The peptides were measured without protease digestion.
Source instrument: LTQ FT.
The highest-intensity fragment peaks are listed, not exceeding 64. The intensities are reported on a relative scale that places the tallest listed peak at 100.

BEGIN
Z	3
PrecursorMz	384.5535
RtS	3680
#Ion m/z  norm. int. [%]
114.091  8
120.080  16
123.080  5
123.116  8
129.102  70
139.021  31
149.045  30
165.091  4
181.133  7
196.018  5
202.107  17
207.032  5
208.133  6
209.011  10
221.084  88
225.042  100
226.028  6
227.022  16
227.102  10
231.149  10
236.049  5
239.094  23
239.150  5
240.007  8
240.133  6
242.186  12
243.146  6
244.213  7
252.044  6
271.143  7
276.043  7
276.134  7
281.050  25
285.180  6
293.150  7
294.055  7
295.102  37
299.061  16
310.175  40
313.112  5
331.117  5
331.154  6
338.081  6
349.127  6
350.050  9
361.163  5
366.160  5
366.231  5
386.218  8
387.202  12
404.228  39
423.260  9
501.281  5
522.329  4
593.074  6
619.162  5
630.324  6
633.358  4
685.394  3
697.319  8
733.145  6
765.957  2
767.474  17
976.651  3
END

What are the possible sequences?
KQFPEVIKY
Confidence: high, 99%

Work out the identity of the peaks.
310.175 = y2; 404.228 = b3; 120.080 = b2-18^2+; 387.202 = b3-17; 423.260 = y3; 386.218 = b3-18; 293.150 = y2-17; 240.133 = b2-17; 630.324 = b5; 239.150 = b2-18; 501.281 = b4; 522.329 = y4; 633.358 = y5-18

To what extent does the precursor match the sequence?
m/z (calc) = 384.5535; error = 0.0 ppm.

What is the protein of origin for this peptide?
Bromodomain adjacent to zinc finger domain protein 2A (BAZ2A, Q9UIF9), residues 588 to 596.